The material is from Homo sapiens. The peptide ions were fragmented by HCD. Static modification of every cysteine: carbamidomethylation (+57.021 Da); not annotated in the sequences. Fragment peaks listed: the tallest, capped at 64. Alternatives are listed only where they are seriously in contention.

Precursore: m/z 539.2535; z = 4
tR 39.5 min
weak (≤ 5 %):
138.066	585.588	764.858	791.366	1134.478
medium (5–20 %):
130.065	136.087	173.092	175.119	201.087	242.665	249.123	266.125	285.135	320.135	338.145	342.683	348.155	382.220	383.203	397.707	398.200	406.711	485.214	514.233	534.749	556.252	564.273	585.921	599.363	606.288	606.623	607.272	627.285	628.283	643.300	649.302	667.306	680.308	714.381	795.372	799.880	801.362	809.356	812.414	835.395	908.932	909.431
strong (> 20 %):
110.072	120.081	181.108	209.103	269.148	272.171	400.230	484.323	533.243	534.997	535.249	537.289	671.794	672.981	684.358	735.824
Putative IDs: {"HAEFAAERDWEQFHQPR": 0.99}
Chemical formula: C96H132N30O28
Explained intensity: 88%
Backbone bonds with an ion: 14 of 16
Protein match: dCTP pyrophosphatase 1 (DCTPP1, Q9H773)
Species: Homo sapiens
Neutral mass: 2152.985 Da
Order taken from the database: E7-D9
Peak identities: 175.119 (y1), 272.171 (y2), 400.230 (y3), 537.289 (y4), 269.148 (y4^2), 684.358 (y5), 342.683 (y5^2), 812.414 (y6), 406.711 (y6^2), 564.273 (y8^2), 799.880 (y12^2), 835.395 (y13^2), 908.932 (y14^2), 606.288 (y14^3), 649.302 (y15^3), 672.981 (y16^3), 209.103 (b2), 338.145 (b3), 485.214 (b4), 556.252 (b5), 627.285 (b6), 514.233 (b9^2), 607.272 (b10^2), 671.794 (b11^2), 735.824 (b12^2), 809.356 (b13^2), 585.588 (b14^3), 628.283 (b15^3), 382.220 (y3-H2O), 383.203 (y3-NH3), 398.200 (y6-NH3^2), 791.366 (y12-NH3^2), 320.135 (b3-H2O), 181.108 (a2), 534.749 (parent-H2O^4), 534.997 (parent-NH3^4), 173.092 (internal AE-CO), 201.087 (internal AE), 266.125 (internal HQ), 285.135 (internal FH), 348.155 (internal AEF), 110.072 (Imm-H), 120.081 (Imm-F), 535.249 (parent-NH3^4 M+1), 585.921 (b14^3 M+1), 606.623 (y14^3 M+1), 909.431 (y14^2 M+1)